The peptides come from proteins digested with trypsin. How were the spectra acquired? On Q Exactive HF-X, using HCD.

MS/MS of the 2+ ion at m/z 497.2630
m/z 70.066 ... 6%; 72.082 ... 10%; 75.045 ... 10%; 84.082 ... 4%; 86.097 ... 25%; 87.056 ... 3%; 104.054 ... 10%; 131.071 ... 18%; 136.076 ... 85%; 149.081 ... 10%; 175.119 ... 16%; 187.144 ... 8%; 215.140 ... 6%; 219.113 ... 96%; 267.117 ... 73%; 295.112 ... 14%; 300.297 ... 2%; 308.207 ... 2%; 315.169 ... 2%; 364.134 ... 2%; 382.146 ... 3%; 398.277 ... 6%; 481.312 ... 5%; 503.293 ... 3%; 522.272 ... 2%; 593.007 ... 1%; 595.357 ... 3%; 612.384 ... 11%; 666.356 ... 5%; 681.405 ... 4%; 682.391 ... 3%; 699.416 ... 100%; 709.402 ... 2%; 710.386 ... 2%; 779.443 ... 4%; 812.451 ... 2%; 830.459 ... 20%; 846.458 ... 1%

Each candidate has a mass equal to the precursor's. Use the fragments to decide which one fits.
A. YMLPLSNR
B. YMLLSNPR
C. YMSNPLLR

C - YMSNPLLR.

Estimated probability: 0.98
Explained peaks:
- imm. P, 70.066
- imm. L/I, 86.097
- imm. N, 87.056
- imm. M, 104.054
- imm. Y, 136.076
- y1, 175.119
- a2, 267.117
- b2, 295.112
- b3-18, 364.134
- b3, 382.146
- y4-17, 481.312
- y5-17, 595.357
- y5, 612.384
- y6-18, 681.405
- y6-17, 682.391
- y6, 699.416
- y7-18, 812.451
- y7, 830.459